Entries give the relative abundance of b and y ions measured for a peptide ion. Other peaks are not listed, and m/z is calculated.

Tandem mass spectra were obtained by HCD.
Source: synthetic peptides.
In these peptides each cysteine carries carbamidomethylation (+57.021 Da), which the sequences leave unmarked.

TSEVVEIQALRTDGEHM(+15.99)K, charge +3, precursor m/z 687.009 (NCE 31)
- [147.113, 55] y1
- [189.087, 294] b2
- [294.148, 104] y2
- [318.130, 368] b3
- [417.198, 210] b4
- [431.207, 76] y3
- [516.266, 28] b5
- [551.769, 24] y9++
- [587.288, 106] y10++
- [617.271, 125] y5
- [651.317, 170] y11++
- [707.859, 305] y12++
- [772.380, 649] y13++
- [821.914, 999] y14++
- [871.449, 472] y15++
- [935.970, 390] y16++
- [979.486, 109] y17++
- [1173.568, 27] y10

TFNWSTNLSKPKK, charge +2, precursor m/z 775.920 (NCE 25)
- [147.113, 194] y1
- [249.123, 225] b2
- [363.166, 338] b3
- [372.261, 434] y3
- [549.246, 117] b4
- [587.388, 129] y5
- [594.840, 131] y10++
- [651.862, 999] y11++
- [725.396, 154] y12++
- [814.515, 154] y7
- [915.562, 264] y8
- [964.452, 147] b8
- [1002.594, 763] y9
- [1051.484, 129] b9
- [1179.579, 122] b10
- [1188.674, 403] y10
- [1302.716, 187] y11

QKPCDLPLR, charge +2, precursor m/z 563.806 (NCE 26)
- [175.119, 38] y1
- [257.161, 16] b2
- [385.256, 62] y3
- [435.729, 298] y7++
- [498.340, 141] y4
- [499.776, 34] y8++
- [613.367, 15] y5
- [629.271, 13] b5
- [773.397, 32] y6
- [870.450, 999] y7

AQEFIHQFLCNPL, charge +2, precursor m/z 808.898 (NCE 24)
- [200.103, 67] b2
- [229.155, 999] y2
- [329.146, 33] b3
- [343.198, 154] y3
- [503.228, 64] y4
- [557.788, 48] b9++
- [589.298, 25] b5
- [616.312, 28] y5
- [637.803, 36] b10++
- [694.824, 112] b11++
- [726.357, 41] b6
- [743.351, 14] b12++
- [763.381, 21] y6
- [854.416, 71] b7
- [1001.484, 117] b8
- [1028.498, 40] y8
- [1114.568, 214] b9
- [1141.582, 35] y9
- [1274.599, 166] b10
- [1388.642, 566] b11
- [1417.693, 45] y11

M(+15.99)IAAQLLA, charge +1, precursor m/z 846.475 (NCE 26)
- [203.139, 37] y2
- [261.127, 314] b2
- [316.223, 45] y3
- [332.164, 481] b3
- [403.201, 303] b4
- [444.282, 108] y4
- [515.319, 48] y5
- [531.260, 638] b5
- [586.356, 21] y6
- [644.344, 999] b6
- [757.428, 344] b7

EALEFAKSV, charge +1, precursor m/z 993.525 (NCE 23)
- [314.171, 107] b3
- [333.213, 314] y3
- [404.250, 281] y4
- [443.214, 155] b4
- [551.319, 292] y5
- [590.282, 331] b5
- [661.319, 999] b6
- [680.361, 135] y6
- [789.414, 737] b7
- [793.445, 136] y7
- [864.483, 62] y8
- [876.446, 929] b8

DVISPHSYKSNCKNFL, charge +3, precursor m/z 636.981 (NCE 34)
- [132.102, 447] y1
- [215.103, 999] b2
- [279.170, 163] y2
- [328.187, 202] b3
- [505.758, 98] y8++
- [699.335, 361] y11++
- [747.862, 366] y12++
- [791.378, 237] y13++
- [847.920, 169] y14++
- [882.414, 98] y7
- [1173.572, 80] y9
- [1260.604, 90] y10

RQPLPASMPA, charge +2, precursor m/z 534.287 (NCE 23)
- [187.108, 999] y2
- [285.167, 9] b2
- [296.682, 3] b5++
- [318.148, 35] y3
- [375.716, 39] b7++
- [441.237, 52] b8++
- [489.763, 25] b9++
- [495.304, 68] b4
- [573.270, 33] y6
- [663.394, 33] b6
- [750.426, 134] b7
- [783.407, 4] y8
- [881.466, 998] b8

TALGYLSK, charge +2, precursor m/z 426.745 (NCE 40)
- [147.113, 369] y1
- [173.092, 687] b2
- [234.145, 999] y2
- [347.229, 422] y3
- [510.292, 109] y4
- [567.314, 448] y5
- [680.398, 264] y6
- [751.435, 59] y7

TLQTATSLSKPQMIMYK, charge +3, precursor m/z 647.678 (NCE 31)
- [147.113, 999] y1
- [215.139, 741] b2
- [310.176, 609] y2
- [343.198, 169] b3
- [441.217, 346] y3
- [455.730, 141] y7++
- [519.777, 83] y8++
- [554.301, 198] y4
- [563.293, 122] y9++
- [616.330, 128] b6
- [619.835, 278] y10++
- [663.351, 292] y11++
- [713.875, 263] y12++
- [749.394, 299] y13++
- [799.918, 369] y14++
- [863.947, 240] y15++
- [910.453, 982] y7
- [1038.547, 175] y8
- [1125.579, 415] y9

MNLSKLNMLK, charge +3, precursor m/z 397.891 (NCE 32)
- [147.113, 999] y1
- [246.091, 507] b2
- [260.197, 443] y2
- [359.175, 480] b3
- [373.733, 160] y6++
- [391.237, 226] y3
- [417.249, 417] y7++
- [473.791, 159] y8++
- [505.280, 581] y4
- [530.813, 62] y9++
- [574.302, 183] b5
- [618.364, 788] y5
- [746.459, 261] y6
- [833.491, 760] y7
- [946.575, 21] y8

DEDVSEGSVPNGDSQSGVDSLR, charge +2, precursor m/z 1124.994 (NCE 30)
- [175.119, 28] y1
- [245.077, 57] b2
- [360.104, 239] b3
- [375.235, 96] y3
- [459.172, 94] b4
- [490.262, 40] y4
- [546.204, 40] b5
- [646.352, 24] y6
- [666.313, 76] y13++
- [675.247, 11] b6
- [715.847, 7] y14++
- [732.268, 33] b7
- [733.384, 47] y7
- [819.300, 40] b8
- [861.442, 10] y8
- [948.474, 126] y9
- [1063.501, 11] y10
- [1120.523, 48] y11
- [1234.566, 26] y12
- [1331.619, 999] y13
- [1430.687, 60] y14
- [1517.719, 29] y15
- [1574.740, 53] y16